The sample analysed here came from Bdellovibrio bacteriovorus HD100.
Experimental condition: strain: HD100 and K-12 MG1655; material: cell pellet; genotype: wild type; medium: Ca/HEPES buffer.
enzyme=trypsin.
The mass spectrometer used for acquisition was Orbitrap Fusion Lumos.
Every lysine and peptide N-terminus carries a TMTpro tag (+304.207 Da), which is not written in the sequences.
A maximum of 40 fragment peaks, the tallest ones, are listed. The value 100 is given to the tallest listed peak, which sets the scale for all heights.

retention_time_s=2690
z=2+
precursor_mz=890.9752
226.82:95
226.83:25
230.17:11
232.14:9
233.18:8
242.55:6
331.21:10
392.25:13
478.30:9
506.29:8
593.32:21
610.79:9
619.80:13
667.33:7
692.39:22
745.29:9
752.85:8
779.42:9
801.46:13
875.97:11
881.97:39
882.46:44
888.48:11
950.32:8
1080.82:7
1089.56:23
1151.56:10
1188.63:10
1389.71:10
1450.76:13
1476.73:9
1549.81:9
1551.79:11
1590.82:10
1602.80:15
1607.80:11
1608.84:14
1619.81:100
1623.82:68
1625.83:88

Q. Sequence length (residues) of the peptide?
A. Its length is 15 residues.

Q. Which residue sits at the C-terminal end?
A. R (arginine).

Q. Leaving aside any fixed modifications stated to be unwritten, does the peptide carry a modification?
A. None to report.

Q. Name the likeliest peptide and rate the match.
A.
* SNSVSNSGNSLVVGR | 0.99

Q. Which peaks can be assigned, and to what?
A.
- 232.14: y2
- 331.21: y3
- 392.25: b1
- 478.30: a2
- 506.29: b2
- 593.32: b3
- 692.39: b4
- 779.42: b5
- 801.46: y8
- 881.97: parent-H2O^2
- 882.46: parent-NH3^2
- 888.48: y9
- 1089.56: y11
- 1151.56: b9
- 1188.63: y12
- 1389.71: y14
- 1450.76: b12
- 1549.81: b13

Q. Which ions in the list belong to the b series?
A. b1, b2, b3, b4, b5, b9, b12 and b13.

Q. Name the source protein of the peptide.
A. Cell wall surface anchor family protein (Bd2582, Q6MK32), residues 1198 to 1212.

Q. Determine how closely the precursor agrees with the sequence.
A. Referenced to the computed m/z of 890.9773, the error is -2.3 ppm.

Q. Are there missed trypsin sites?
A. None present.